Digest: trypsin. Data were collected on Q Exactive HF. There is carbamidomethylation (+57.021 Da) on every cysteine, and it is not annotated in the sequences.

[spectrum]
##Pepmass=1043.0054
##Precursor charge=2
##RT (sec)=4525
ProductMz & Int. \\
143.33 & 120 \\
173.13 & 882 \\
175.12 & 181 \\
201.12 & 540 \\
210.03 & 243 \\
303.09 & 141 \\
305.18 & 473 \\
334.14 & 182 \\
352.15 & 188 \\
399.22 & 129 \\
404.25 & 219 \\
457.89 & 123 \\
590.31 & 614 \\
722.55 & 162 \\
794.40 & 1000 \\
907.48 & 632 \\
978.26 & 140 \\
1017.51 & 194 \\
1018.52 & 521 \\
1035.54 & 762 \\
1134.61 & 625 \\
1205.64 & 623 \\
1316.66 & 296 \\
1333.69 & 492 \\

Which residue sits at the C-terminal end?
Lysine (K)

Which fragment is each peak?
794.40 -> y8 | 173.13 -> a2 | 1035.54 -> y10 | 907.48 -> y9 | 1134.61 -> y11 | 1205.64 -> y12 | 590.31 -> y6 | 201.12 -> b2 | 1018.52 -> y10-NH3 | 1333.69 -> y13 | 305.18 -> y3 | 1316.66 -> y13-NH3 | 404.25 -> y4 | 334.14 -> int FGE

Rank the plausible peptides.
TVESDGYQAVQLGFGEVSAK, 90%

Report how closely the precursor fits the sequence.
Compared with the calculated m/z (1043.0104), the error amounts to -4.8 ppm.

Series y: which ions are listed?
y3, y4, y6, y8, y9, y10, y11, y12 and y13.

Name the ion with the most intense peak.
The ion at m/z 794.40 is y8, corresponding to the last 8 residues (GFGEVSAK), charge 1+.